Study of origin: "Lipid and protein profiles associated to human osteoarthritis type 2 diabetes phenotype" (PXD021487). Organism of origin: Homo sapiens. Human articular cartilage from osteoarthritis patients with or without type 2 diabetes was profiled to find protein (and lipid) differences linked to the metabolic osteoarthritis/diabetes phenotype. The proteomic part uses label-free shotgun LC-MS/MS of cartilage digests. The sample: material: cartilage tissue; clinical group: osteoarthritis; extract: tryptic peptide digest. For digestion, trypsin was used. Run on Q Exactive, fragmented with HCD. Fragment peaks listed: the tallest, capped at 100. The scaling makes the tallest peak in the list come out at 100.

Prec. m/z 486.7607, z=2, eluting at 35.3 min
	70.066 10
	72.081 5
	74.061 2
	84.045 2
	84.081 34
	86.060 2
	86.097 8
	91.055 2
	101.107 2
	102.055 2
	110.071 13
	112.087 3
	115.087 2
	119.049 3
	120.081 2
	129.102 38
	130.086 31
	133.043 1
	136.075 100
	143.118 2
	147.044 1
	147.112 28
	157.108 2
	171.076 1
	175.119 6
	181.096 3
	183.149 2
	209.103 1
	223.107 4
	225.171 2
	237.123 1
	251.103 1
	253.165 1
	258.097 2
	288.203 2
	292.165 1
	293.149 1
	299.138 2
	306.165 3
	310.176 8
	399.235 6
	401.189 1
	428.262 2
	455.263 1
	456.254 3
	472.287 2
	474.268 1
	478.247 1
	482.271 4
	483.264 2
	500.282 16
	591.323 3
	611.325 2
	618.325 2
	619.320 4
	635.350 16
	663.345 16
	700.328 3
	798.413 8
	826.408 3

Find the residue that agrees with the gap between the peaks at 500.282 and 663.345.
With a residue mass of 163.063, tyrosine (Y) matches the gap of 163.063.

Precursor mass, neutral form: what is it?
971.507 Da, where the mass equals 2 times (m/z − 1.00728).

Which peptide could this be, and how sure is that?
RLETYYK
Match probability: 98%

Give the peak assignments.
136.075: imm Y | 129.102: y1-H2O | 84.081: imm K-NH3 | 130.086: y1-NH3 | 147.112: y1 | 635.350: a5 | 500.282: b4 | 663.345: b5 | 86.097: imm L/I | 310.176: y2 | 798.413: a6 | 399.235: b3 | 482.271: b4-H2O | 826.408: b6 | 112.087: imm R-NH3 | 472.287: a4 | 74.061: imm T | 84.045: imm E-H2O | 101.107: imm K | 102.055: imm E | 292.165: y2-H2O | 293.149: y2-NH3 | 253.165: b2-NH3 | 478.247: p-NH3²⁺

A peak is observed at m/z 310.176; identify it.
It is y2 at m/z 310.176: the last 2 residues (YK), charge 1+.